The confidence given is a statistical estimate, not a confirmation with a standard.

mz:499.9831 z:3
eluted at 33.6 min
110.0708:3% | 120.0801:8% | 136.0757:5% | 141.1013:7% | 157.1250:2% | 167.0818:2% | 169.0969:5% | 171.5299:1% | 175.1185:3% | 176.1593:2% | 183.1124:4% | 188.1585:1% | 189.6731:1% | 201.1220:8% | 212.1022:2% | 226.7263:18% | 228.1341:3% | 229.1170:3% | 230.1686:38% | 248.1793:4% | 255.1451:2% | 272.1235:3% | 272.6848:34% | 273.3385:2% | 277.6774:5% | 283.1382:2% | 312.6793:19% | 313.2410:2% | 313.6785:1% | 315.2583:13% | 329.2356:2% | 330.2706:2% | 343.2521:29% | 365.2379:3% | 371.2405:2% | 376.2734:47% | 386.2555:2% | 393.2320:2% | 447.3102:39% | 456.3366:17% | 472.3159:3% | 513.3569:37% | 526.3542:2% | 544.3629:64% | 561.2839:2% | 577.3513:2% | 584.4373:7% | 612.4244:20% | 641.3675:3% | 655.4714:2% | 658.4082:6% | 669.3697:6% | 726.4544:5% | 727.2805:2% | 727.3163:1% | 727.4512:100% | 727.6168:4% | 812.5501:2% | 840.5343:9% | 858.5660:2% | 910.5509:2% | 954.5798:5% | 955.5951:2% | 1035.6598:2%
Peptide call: [TMT6plex]-IIGVDLNPAK[TMT6plex]
Confidence in the match: very low
Could also be: [TMT6plex]-ILGVDINPAK[TMT6plex] - very low; [TMT6plex]-IIGVDINPAK[TMT6plex] - very low
The I/L forms fit the peaks equally well.
What each peak is (top candidate): internal PA-CO at 141.1013, internal PA at 169.0969, internal DL-CO at 201.1220, internal NP at 212.1022, internal LN at 228.1341, internal DL at 229.1170, tag ion at 230.1686, internal GVD at 272.1235, y3++ at 272.6848, internal NPA at 283.1382, a1 at 315.2583, b1 at 343.2521, y1 at 376.2734, y2 at 447.3102, b2 at 456.3366, b3 at 513.3569, y3-H2O at 526.3542, y3 at 544.3629, a4 at 584.4373, b4 at 612.4244, y4 at 658.4082, b5 at 727.4512, a6 at 812.5501, b6 at 840.5343, b7 at 954.5798, b7 isotope at 955.5951

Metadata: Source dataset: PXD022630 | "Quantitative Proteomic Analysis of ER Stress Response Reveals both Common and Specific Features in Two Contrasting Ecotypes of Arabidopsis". Species: Arabidopsis thaliana. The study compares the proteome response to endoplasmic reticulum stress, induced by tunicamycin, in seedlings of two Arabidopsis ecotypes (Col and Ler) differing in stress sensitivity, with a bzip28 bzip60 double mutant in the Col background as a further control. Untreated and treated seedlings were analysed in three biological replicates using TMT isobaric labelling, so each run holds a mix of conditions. Recorded for this sample: material: whole seedlings. The digestion used trypsin. Fragment spectra were generated by HCD and measured on Q Exactive.